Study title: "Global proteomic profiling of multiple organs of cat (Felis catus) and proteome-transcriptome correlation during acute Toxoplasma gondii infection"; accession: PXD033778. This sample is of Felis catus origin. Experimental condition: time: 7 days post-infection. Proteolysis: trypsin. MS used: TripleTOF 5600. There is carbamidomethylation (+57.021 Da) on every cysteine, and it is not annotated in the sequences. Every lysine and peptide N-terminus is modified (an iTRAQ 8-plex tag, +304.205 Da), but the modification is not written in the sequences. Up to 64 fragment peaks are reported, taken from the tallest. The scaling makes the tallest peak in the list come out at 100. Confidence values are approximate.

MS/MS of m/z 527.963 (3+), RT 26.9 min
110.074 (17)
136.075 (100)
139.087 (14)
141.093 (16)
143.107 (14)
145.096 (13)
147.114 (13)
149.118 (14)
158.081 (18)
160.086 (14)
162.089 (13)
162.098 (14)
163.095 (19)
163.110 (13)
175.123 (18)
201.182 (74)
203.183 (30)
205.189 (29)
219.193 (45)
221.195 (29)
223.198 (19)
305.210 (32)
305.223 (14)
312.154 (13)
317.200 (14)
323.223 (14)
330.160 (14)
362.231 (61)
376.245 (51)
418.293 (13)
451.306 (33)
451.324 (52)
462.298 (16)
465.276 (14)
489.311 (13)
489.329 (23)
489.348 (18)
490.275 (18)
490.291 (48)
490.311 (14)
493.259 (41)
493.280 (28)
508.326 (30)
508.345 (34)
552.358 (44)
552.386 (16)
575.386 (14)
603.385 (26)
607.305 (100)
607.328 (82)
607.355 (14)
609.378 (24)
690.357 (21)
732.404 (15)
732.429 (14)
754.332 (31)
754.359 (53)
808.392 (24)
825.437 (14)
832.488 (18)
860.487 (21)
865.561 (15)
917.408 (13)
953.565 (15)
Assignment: GMNM[Oxidation]YLTK (confidence 90%)
Modified residues: oxidation on M4
Elemental formula: C55[13C]14H116N16[15N]2O19S2
Monoisotopic mass: 1580.8516 Da
Bond coverage: 7 of 7
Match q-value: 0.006
Protein match: Aminopeptidase (NPEPPS, A0ABI7XWW4)
Protein positions: 460-467
Observed mass: 1580.867 Da
Order not shown by the fragments: none
Peak assignments: y1 +K = 451.324; y2 +T = 552.358; b1 +G = 362.231; b2 +M = 493.280; b3 +N = 607.328; b4 +M[Oxidation] = 754.359; b5 +Y = 917.408; b4-CH4SO = 690.357; a2 = 465.276; imm. Y = 136.075